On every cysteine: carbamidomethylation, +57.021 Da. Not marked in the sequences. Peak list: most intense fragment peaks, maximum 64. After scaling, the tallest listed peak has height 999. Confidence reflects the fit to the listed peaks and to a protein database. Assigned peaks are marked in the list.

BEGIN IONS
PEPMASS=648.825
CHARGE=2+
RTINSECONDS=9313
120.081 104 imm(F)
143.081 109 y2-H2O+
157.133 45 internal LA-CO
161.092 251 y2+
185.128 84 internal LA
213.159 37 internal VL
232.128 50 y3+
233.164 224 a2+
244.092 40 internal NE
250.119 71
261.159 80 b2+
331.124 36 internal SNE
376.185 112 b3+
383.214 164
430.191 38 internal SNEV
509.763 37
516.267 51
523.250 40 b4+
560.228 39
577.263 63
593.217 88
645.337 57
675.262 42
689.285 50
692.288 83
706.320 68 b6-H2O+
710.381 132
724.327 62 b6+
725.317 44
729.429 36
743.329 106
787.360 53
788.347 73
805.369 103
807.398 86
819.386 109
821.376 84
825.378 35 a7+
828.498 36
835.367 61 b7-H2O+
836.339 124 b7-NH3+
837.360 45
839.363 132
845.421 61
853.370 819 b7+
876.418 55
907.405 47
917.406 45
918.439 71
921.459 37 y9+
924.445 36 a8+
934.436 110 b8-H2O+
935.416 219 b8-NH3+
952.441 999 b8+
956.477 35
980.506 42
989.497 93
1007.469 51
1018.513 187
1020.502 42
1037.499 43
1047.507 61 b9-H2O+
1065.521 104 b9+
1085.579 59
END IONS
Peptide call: FIDFSNEVLAAA (prob. 0.99)
Elemental formula: C60H89N13O19
Theoretical neutral mass: 1295.6398 Da
Protein: Elongation factor Ts (tsf, A0A2X0VMH3)
Position in protein: 89-100
Observed mass: 1295.635 Da
Cleavage: one end was not made by the enzyme

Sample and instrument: Source species: Schaalia odontolytica. Experimental condition: material: cell wall; medium: brain heart infusion (BHI) broth; time: 24 h growth; extract: mutanolysin-released cell wall proteins. The digesting enzyme was trypsin. Instrument | Orbitrap Fusion.